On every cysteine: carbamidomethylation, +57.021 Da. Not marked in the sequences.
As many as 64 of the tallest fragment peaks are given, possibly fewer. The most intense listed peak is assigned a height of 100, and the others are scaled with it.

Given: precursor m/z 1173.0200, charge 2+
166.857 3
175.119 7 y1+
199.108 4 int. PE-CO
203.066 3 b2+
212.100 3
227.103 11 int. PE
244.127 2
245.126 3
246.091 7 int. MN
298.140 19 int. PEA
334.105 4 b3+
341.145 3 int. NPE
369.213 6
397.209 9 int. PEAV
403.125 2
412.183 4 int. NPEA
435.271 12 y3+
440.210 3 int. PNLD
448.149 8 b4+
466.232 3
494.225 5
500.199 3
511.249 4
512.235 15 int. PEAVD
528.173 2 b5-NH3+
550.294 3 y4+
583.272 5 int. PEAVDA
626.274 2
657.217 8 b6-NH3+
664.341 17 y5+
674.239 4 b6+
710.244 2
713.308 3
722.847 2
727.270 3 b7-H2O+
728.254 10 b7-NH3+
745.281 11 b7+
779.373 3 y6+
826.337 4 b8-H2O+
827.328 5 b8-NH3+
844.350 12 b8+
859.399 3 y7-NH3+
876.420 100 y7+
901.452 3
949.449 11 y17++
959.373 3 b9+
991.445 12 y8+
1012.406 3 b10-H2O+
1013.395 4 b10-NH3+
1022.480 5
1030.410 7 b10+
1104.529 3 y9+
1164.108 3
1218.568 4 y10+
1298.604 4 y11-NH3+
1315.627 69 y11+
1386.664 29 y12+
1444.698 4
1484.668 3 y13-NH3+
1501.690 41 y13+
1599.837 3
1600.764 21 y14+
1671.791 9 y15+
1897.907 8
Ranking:
1) SDMNPEAVDAPNLDPDNDFIR [0.99]
Modified residues: none | Elemental formula: C98H149N27O38S | Precursor mass error: -1.0 ppm | Intensity explained: 88% | Observed mass: 2344.025 Da | Order taken from the database: S1-D2, P5-E6, F19-I20

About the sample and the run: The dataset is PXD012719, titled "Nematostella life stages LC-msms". The sample material stems from Nematostella vectensis. Peptides were produced with trypsin as the protease. The measurements used Q Exactive as the mass spectrometer and HCD for fragmentation.